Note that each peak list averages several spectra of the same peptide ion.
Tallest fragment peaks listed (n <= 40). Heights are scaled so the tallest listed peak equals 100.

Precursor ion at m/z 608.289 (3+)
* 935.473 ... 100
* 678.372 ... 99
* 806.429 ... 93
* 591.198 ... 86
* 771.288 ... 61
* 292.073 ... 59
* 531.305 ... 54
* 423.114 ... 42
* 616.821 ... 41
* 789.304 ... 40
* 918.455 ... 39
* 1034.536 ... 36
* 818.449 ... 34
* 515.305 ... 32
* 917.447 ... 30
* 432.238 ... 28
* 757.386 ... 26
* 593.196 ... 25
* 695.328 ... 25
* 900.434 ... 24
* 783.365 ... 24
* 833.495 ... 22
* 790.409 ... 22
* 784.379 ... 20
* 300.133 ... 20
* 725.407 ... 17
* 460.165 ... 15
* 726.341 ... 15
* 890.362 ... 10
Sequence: MC[+57.0215]MPAPTVEQFVDAVK [99%]
Calculated mass: 1821.8463 Da
Intensity explained: 70%
Bond coverage: 9 of 15
Ions assigned:
- 292.073: b2
- 300.133: int(MPA)
- 423.114: b3
- 432.238: y4
- 460.165: int(C[+57.0215]MPA)
- 531.305: y5
- 591.198: b5
- 616.821: y11++
- 678.372: y6
- 757.386: y14-H2O++
- 771.288: b7-H2O
- 789.304: b7
- 806.429: y7
- 935.473: y8
- 1034.536: y9

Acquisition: Material from Zea mays was analysed. The peptide ions were fragmented by CID.